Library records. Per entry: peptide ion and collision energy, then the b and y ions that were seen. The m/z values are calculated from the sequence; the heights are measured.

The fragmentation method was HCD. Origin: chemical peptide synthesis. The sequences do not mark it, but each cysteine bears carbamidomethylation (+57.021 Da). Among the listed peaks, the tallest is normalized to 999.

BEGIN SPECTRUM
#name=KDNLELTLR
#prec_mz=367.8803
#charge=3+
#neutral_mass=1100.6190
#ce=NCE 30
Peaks
(175.119,639) y1+
(195.129,40) y3++
(244.129,130) b2+
(251.671,40) y4++
(288.203,480) y2+
(358.172,320) b3+
(389.251,999) y3+
(471.256,380) b4+
(502.335,989) y4+
(600.299,220) b5+
(631.377,130) y5+
(713.383,20) b6+
END SPECTRUM

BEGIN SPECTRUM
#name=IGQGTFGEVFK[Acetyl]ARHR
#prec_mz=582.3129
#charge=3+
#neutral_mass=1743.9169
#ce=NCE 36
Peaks
(171.113,110) b2+
(175.119,290) y1+
(299.171,30) b3+
(312.178,90) y2+
(428.749,50) y6++
(478.283,180) y7++
(542.804,30) y8++
(571.315,420) y9++
(644.849,340) y10++
(695.373,240) y11++
(717.380,390) b13++
(723.884,779) y12++
(787.913,110) y13++
(816.424,999) y14++
END SPECTRUM

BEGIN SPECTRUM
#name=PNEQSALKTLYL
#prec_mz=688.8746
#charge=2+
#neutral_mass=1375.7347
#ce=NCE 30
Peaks
(132.102,131) y1+
(212.103,898) b2+
(295.165,999) y2+
(341.146,726) b3+
(408.249,40) y3+
(469.204,394) b4+
(485.254,343) b9++
(541.796,161) b10++
(556.236,141) b5+
(623.327,81) b11++
(627.273,212) b6+
(637.392,303) y5+
(640.348,20) y11++
(740.357,404) b7+
(750.476,141) y6+
(821.513,111) y7+
(868.452,141) b8+
(908.545,192) y8+
(969.500,121) b9+
(1036.604,101) y9+
(1082.584,262) b10+
(1165.646,151) y10+
(1245.647,50) b11+
(1279.689,101) y11+
END SPECTRUM